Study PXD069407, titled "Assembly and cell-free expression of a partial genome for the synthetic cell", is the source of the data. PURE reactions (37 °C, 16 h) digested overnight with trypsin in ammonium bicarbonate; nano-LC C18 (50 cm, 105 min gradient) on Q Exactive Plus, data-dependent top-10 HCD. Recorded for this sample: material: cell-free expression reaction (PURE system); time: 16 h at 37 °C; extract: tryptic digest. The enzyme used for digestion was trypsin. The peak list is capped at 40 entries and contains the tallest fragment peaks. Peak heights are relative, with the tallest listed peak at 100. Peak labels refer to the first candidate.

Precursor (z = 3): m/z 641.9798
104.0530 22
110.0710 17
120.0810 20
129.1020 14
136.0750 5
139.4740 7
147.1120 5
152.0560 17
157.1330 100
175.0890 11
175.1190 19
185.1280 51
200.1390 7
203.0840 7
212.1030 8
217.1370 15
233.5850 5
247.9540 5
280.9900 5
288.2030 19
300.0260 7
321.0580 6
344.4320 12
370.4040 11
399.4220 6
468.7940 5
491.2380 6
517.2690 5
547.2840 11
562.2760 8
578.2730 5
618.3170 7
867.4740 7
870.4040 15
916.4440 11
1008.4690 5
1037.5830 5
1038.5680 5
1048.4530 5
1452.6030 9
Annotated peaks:
M immonium: 104.0530
a2+: 157.1330
int. MA-CO: 175.0890
y1+: 175.1190
b2+: 185.1280
int. MA: 203.0840
int. NP: 212.1030
y2+: 288.2030
y5+: 547.2840
y6+: 618.3170
y17++: 870.4040
y9+: 916.4440
b10+: 1008.4690
Interpretation: AIMASDLGLNPNSAGSDIR and a sodium ion in place of a proton (+21.982 Da), position not fixed by the fragments
Probability: 40%
Alternative assignments: -
Precursor neutral mass: 1922.918 Da